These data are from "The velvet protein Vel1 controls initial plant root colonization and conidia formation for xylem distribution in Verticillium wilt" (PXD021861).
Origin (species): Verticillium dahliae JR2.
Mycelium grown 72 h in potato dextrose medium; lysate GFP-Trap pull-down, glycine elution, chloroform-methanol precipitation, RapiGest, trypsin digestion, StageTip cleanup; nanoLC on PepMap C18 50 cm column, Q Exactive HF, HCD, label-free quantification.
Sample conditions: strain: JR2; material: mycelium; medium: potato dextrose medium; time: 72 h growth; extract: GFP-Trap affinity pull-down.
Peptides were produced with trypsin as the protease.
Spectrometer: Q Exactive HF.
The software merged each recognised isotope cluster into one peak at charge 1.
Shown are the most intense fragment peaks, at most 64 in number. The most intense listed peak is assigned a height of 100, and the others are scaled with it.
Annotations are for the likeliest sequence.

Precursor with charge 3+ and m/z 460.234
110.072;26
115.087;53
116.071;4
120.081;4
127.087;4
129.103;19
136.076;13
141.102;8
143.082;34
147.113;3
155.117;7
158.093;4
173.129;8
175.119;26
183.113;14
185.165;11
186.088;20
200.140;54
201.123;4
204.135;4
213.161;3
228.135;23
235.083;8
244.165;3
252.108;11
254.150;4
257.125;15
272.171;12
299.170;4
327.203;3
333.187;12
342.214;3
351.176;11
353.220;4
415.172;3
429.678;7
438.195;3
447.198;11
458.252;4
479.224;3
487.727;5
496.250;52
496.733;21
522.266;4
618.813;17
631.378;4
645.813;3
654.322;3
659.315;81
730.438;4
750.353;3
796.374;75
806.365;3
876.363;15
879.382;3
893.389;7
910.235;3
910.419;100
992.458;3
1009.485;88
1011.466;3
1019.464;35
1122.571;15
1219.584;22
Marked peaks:
910.419 y7
1009.485 y8
659.315 y5
796.374 y6
200.140 internal NI-CO
115.087 a2
496.250 y4
143.082 b2
175.119 y1
110.072 Imm-H
228.135 internal NI
1219.584 y10-NH3
496.733 y8-NH3++
186.088 internal AN
618.813 y10++
1122.571 y9
257.125 b3
136.076 Imm-Y
333.187 y3
185.165 internal IV-CO
252.108 internal NH
351.176 internal VNH
447.198 y7-NH3++
893.389 y7-NH3
158.093 y1-NH3
299.170 internal ANI
327.203 internal NIV
645.813 y11-NH3++
992.458 y8-NH3
213.161 internal IV
415.172 internal NHY
479.224 y4-NH3
Proposed sequence: AANIVNHYYSAR
Certainty: high
Modified residues: none
Monoisotopic mass: 1377.6789 Da
Backbone bonds with an ion: 9 of 11
Source protein: UDP-N-acetylglucosamine diphosphorylase (BJF96_g807, A0A2J8F5S4)
Protein positions: 353-364